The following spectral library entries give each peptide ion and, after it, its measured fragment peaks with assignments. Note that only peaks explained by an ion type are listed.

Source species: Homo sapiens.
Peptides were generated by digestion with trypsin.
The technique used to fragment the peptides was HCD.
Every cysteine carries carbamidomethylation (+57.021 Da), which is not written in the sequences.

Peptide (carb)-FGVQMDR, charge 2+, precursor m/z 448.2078
191.081 / 15% <b1>
228.133 / 4% <internal VQ>
248.102 / 24% <b2>
266.120 / 4% <y4-H2O^2>
273.119 / 4% <y2-NH3>
285.155 / 3% <internal GVQ>
290.146 / 7% <y2>
319.176 / 6% <a3>
421.185 / 28% <y3>
531.232 / 11% <y4-H2O>
532.217 / 16% <y4-NH3>
549.244 / 80% <y4>
648.311 / 21% <y5>
688.310 / 5% <y6-NH3>
705.333 / 100% <y6>
Confidence: 99%

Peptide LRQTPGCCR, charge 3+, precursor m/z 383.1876
101.072 / 2% <Imm-Q>
112.087 / 2% <Imm-R-NH3>
127.087 / 2% <b2-NH3^2>
133.043 / 8% <Imm-C(cam)>
157.109 / 2% <y1-H2O>
158.093 / 2% <y1-NH3>
175.119 / 9% <y1>
241.149 / 4% <b4-H2O^2>
248.095 / 3% <y3^2>
250.154 / 6% <b4^2>
253.166 / 17% <b2-NH3>
270.193 / 15% <b2>
289.674 / 5% <b5-H2O^2>
298.680 / 2% <b5^2>
318.123 / 4% <y2-NH3>
325.131 / 52% <y5^2>
335.151 / 18% <y2>
370.256 / 2% <a3>
398.251 / 12% <b3>
471.304 / 18% <a4>
478.154 / 2% <y3-NH3>
481.289 / 11% <b4-H2O>
495.181 / 42% <y3>
499.300 / 45% <b4>
517.734 / 6% <y8^2>
535.174 / 2% <y4-NH3>
552.203 / 100% <y4>
632.228 / 5% <y5-NH3>
649.255 / 75% <y5>
653.373 / 5% <b6>
Confidence: 99%

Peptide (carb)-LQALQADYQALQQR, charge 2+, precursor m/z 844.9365
200.102 / 6% <internal QA>
242.149 / 14% <internal LQ>
257.160 / 2% <a2>
268.129 / 3% <b2-NH3>
285.155 / 60% <b2>
303.177 / 14% <y2>
313.186 / 16% <internal QAL>
339.166 / 5% <b3-NH3>
356.192 / 100% <b3>
431.235 / 26% <y3>
441.246 / 3% <internal QALQ>
469.276 / 25% <b4>
544.320 / 14% <y4>
615.356 / 22% <y5>
668.371 / 9% <b6>
726.385 / 3% <y6-NH3>
743.414 / 13% <y6>
757.888 / 5% <y13-H2O^2>
758.389 / 6% <y13-H2O^2 M+1>
906.476 / 24% <y7>
1021.504 / 34% <y8>
1075.521 / 4% <y9-NH3>
1092.539 / 55% <y9>
1145.558 / 4% <b10>
1202.588 / 6% <y10-H2O>
1203.578 / 12% <y10-NH3>
1220.600 / 53% <y10>
1333.684 / 20% <y11>
1404.719 / 13% <y12>
Confidence: 99%

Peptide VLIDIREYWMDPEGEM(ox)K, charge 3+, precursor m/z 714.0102
102.055 / 8% <Imm-E>
104.053 / 8% <Imm-M>
129.103 / 19% <y1-H2O>
130.086 / 11% <y1-NH3>
136.076 / 17% <Imm-Y>
147.113 / 20% <y1>
159.092 / 20% <Imm-W>
185.165 / 100% <a2>
199.108 / 5% <internal PE-CO>
199.181 / 10% <internal LI-CO>
201.124 / 9% <internal ID-CO>
213.160 / 58% <b2>
227.103 / 9% <internal PE>
227.174 / 4% <internal LI>
229.119 / 5% <internal ID>
230.150 / 6% <y2-CH4SO>
294.148 / 15% <y2>
353.657 / 21% <y6^2>
416.214 / 6% <y4-CH4SO>
480.213 / 15% <y4>
609.253 / 6% <y5>
642.309 / 38% <y6-CH4SO>
706.306 / 68% <y6>
757.332 / 7% <y7-CH4SO>
818.375 / 17% <y13-CH4SO^2>
821.333 / 13% <y7>
850.377 / 24% <y13^2>
875.886 / 8% <y14-CH4SO^2>
888.379 / 4% <y8-CH4SO>
907.890 / 15% <y14^2>
932.432 / 22% <y15-CH4SO^2>
964.433 / 30% <y15^2>
1002.562 / 11% <b8>
1020.973 / 8% <y16^2>
1188.634 / 6% <b9>
Confidence: 99%

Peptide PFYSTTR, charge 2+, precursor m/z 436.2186
112.087 / 2% <Imm-R-NH3>
120.081 / 13% <Imm-F>
136.076 / 7% <Imm-Y>
158.092 / 3% <y1-NH3>
175.119 / 14% <y1>
217.134 / 74% <a2>
245.128 / 22% <b2>
259.140 / 4% <y2-NH3>
276.167 / 1% <y2>
283.144 / 4% <internal FY-CO>
311.138 / 1% <internal FY>
360.188 / 3% <y3-NH3>
377.214 / 5% <y3>
447.218 / 2% <y4-NH3>
464.246 / 30% <y4>
609.295 / 5% <y5-H2O>
610.284 / 4% <y5-NH3>
627.309 / 100% <y5>
756.367 / 3% <y6-H2O>
757.359 / 2% <y6-NH3>
774.378 / 79% <y6>
Confidence: 99%

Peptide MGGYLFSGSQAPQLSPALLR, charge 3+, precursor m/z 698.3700
120.082 / 37% <Imm-F>
136.077 / 51% <Imm-Y>
175.121 / 34% <y1>
200.105 / 13% <internal QA>
226.121 / 46% <internal PQ>
246.092 / 10% <b3>
285.195 / 13% <y5^2>
339.206 / 10% <internal PQL>
381.162 / 15% <a4>
391.201 / 10% <internal GGYL>
409.161 / 15% <b4>
440.277 / 10% <y8-H2O^2>
472.327 / 12% <y4>
489.294 / 28% <y9-NH3^2>
497.812 / 50% <y9^2>
522.246 / 10% <b5>
569.384 / 75% <y5>
656.416 / 78% <y6>
669.317 / 10% <b6>
769.500 / 71% <y7>
880.526 / 11% <y8-NH3>
897.568 / 23% <y8>
994.614 / 100% <y9>
1099.495 / 13% <b11>
Confidence: 99%